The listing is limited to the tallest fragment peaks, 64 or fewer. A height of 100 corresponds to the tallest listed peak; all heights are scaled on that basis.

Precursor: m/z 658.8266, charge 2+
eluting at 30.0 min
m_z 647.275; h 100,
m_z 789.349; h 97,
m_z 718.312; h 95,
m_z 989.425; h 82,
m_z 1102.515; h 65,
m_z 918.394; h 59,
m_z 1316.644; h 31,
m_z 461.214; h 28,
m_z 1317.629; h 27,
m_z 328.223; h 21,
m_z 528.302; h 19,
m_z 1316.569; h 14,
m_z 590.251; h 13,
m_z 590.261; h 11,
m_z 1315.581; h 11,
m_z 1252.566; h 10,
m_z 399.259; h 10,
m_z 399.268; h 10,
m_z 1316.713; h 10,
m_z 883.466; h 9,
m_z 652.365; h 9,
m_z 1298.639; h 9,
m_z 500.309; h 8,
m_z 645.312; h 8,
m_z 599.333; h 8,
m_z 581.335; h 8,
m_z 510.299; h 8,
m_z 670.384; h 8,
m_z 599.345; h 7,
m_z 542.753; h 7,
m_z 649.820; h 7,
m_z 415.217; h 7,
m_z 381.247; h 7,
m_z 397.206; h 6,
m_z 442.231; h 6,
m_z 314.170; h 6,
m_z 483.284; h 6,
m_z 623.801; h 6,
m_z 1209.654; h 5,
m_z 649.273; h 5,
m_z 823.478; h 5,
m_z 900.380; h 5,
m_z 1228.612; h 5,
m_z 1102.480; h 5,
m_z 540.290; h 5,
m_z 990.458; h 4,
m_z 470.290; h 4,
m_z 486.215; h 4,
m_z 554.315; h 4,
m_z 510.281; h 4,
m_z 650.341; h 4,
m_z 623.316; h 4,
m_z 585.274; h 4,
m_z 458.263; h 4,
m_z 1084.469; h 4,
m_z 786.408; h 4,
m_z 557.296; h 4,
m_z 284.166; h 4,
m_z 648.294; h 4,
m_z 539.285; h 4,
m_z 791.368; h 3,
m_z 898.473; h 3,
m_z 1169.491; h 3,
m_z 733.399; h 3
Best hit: TLLAEAAGEGGDGR
Certainty: high, 99%
Other contenders: none in contention
PTMs: none | Precursor mass error: +1.4 ppm | Explained intensity: 73% | Bonds covered: 8 of 13 | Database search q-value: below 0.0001 | Protein match: Gliding motility lipoprotein GldK (gldK, A0A3M7L8S6) | Neutral mass: 1315.639 Da
Fragment annotation:
mz,ion
314.17,int. LAE
328.22,b3
381.25,b4-H2O
399.26,b4
461.21,y5
486.22,y11-H2O++
500.31,a5
510.30,b5-H2O
528.30,b5
542.75,y12-H2O++
581.34,b6-H2O
590.25,y6
599.35,b6
647.28,y7
649.82,parent-H2O++
652.37,b7-H2O
670.38,b7
718.31,y8
789.35,y9
900.38,y10-H2O
918.39,y10
989.43,y11
1102.52,y12
1316.64,parent

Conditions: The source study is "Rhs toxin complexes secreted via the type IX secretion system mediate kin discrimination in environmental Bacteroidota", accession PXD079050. Biological source: Chryseobacterium nematophagum. Experimental condition: material: culture supernatant (secreted proteins); genotype: wild type; time: overnight culture; extract: TCA precipitation. The sample was digested using trypsin. Tandem mass spectra were obtained on timsTOF HT.